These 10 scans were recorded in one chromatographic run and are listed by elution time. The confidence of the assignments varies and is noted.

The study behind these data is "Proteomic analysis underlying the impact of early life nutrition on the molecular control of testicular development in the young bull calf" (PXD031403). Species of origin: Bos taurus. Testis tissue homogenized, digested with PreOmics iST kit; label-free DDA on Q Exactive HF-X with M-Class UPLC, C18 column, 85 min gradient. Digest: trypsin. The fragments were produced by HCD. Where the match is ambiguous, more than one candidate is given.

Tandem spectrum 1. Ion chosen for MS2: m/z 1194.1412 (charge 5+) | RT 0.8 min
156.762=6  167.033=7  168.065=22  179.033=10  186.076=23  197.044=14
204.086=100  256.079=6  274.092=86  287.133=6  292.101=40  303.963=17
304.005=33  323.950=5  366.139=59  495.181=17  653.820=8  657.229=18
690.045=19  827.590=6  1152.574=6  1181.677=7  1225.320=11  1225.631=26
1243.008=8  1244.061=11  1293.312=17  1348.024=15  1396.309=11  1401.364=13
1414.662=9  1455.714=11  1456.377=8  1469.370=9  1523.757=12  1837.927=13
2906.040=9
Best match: unknown

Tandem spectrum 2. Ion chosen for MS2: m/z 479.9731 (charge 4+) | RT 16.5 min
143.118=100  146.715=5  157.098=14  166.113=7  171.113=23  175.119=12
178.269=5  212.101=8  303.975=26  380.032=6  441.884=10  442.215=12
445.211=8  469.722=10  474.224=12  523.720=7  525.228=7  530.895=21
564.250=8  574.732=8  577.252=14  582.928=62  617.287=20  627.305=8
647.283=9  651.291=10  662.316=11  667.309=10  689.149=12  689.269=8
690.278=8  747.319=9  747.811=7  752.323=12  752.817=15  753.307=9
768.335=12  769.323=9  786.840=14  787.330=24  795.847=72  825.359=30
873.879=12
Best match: none found

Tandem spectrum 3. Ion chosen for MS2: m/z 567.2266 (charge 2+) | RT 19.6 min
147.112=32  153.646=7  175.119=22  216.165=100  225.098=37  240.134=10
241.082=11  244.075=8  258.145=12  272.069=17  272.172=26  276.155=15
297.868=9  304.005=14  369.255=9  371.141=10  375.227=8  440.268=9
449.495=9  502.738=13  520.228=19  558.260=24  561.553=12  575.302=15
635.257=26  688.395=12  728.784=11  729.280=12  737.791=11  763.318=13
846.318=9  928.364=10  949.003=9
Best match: (pyro)-QC(cam)VQDGC(cam)QR
Est. probability: 90%
Other contenders: none found
PTMs: cyclisation to pyroglutamate on the N-terminus, carbamidomethylation on C2 and carbamidomethylation on C7 | Mass error: -0.3 ppm
Explained peaks: 635.257 [y5] | 175.119 [y1] | 520.228 [y4] | 272.069 [b2] | 763.318 [y6] | 371.141 [b3] | 244.075 [a2]

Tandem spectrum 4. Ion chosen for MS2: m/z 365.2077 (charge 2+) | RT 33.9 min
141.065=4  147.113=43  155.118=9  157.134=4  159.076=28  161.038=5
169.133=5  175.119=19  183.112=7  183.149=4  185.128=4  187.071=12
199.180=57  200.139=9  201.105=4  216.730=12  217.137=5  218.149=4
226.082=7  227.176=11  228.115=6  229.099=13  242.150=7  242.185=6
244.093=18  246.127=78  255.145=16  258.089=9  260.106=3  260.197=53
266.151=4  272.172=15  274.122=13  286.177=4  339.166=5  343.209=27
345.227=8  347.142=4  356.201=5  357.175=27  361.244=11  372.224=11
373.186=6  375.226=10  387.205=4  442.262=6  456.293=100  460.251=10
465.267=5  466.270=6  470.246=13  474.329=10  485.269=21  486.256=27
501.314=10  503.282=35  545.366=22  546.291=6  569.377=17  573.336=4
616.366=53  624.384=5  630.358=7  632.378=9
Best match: no peptide assigned

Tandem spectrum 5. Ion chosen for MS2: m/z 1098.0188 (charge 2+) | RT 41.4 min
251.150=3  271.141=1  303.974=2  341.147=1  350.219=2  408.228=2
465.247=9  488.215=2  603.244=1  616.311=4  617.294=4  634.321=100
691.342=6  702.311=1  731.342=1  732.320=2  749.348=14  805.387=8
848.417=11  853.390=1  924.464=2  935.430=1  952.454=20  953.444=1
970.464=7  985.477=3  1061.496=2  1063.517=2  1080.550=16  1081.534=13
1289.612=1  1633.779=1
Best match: unassigned

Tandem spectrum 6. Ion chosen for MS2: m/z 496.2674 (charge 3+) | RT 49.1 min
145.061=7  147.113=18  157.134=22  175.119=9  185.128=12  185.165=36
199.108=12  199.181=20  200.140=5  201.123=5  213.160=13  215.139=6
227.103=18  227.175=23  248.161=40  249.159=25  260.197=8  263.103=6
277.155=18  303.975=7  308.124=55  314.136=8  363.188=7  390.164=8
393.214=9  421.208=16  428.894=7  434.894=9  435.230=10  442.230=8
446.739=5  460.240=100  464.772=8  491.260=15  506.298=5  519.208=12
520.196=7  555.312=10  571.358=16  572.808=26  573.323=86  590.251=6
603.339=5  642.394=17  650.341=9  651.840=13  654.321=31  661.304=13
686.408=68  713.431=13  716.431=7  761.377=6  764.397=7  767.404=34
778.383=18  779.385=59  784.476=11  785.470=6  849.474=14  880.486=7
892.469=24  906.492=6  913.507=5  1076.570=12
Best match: no confident match
Some peaks fit a peptide that may have been co-isolated: SGYLLPDTK (2+, m/z 497.27): 145.061 [b2] | 147.113 [y1] | 248.161 [y2] | 308.124 [b3] | 363.188 [y3] | 421.208 [b4] | 460.240 [y4] | 573.323 [y5] | 686.408 [y6] | 849.474 [y7] | 906.492 [y8]

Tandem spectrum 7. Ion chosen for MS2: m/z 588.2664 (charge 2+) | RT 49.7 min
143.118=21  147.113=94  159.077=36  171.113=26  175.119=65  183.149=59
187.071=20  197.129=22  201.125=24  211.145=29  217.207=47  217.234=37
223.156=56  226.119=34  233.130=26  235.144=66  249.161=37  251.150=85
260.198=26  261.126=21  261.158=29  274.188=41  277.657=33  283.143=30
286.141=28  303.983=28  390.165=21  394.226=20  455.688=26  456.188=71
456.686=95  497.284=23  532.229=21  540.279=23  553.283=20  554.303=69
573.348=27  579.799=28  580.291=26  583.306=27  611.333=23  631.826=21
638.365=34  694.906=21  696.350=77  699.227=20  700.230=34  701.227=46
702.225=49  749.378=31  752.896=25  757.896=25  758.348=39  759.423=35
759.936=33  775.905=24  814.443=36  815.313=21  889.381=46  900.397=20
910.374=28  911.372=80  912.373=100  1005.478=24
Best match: no confident match

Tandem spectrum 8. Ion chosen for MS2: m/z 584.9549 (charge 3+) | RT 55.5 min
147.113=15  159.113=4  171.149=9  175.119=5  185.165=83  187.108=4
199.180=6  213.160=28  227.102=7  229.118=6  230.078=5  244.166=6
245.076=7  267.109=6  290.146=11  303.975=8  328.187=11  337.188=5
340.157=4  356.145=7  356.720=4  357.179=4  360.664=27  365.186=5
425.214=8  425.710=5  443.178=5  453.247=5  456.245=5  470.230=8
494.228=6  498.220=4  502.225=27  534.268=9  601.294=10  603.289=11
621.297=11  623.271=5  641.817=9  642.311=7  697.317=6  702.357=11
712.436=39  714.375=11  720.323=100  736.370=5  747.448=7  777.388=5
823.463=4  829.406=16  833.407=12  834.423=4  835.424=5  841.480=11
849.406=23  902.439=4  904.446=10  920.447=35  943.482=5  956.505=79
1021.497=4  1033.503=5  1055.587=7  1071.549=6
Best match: EHPAVSVEALPEESMK
Est. probability: 99%
Other contenders: none found
PTMs: none | Mass error: +1.6 ppm
Explained peaks: 720.323 [y6] | 920.447 [b9] | 360.664 [y6++] | 849.406 [b8] | 147.113 [y1] | 833.407 [y7] | 603.289 [b6-H2O] | 621.297 [b6] | 702.357 [b7-H2O] | 904.446 [y8] | 601.294 [y11-H2O++] | 534.268 [b5] | 356.145 [PEE internal] | 267.109 [b2] | 494.228 [y4] | 623.271 [y5] | 443.178 [PEES internal] | 365.186 [y3] | 902.439 [b9-H2O]

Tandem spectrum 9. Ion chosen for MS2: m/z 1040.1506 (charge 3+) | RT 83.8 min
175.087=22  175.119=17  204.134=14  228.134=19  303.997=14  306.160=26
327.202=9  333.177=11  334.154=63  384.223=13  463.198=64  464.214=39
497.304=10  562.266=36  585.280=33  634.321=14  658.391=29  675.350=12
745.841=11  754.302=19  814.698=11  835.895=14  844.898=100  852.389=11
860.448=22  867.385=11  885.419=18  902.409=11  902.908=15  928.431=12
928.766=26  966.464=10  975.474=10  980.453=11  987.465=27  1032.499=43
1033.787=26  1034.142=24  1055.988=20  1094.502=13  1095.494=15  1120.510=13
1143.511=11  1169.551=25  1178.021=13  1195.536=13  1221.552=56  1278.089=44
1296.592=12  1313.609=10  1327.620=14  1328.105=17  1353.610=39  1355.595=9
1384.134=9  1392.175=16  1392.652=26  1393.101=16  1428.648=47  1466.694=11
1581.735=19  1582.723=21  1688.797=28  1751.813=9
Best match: not identified
Some peaks fit a peptide that may have been co-isolated: GAVVGIDLGTTNSC(cam)VAVMEGK (2+, m/z 1039.52): 204.134 [y2] | 228.134 [b3] | 327.202 [b4] | 333.177 [y3] | 384.223 [b5] | 464.214 [y4] | 634.321 [y6] | 980.453 [y9] | 1094.502 [y10] | 1296.592 [y12] | 1353.610 [y13] | 1466.694 [y14] | 1581.735 [y15]

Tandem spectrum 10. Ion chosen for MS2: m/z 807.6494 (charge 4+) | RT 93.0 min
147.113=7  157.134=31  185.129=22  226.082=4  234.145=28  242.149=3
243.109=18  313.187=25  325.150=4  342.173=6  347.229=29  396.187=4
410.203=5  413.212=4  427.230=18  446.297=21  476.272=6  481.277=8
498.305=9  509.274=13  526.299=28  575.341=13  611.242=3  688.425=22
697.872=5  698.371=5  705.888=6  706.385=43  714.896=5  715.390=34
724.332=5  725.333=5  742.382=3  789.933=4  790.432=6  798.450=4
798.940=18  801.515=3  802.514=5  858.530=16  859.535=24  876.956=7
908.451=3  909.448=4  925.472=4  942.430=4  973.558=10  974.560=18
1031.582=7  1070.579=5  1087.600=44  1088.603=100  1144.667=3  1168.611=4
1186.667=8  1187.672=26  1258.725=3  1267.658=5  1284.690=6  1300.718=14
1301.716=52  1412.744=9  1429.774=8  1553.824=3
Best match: not identified
Some peaks fit a peptide that may have been co-isolated: AIQNVNDGILEVLSK (2+, m/z 806.95): 147.113 [y1] | 185.129 [b2] | 234.145 [y2] | 313.187 [b3] | 347.229 [y3] | 427.230 [b4] | 446.297 [y4] | 526.299 [b5] | 575.341 [y5] | 688.425 [y6] | 858.530 [y8] | 925.472 [b9] | 973.558 [y9] | 1087.600 [y10] | 1186.667 [y11] | 1300.718 [y12]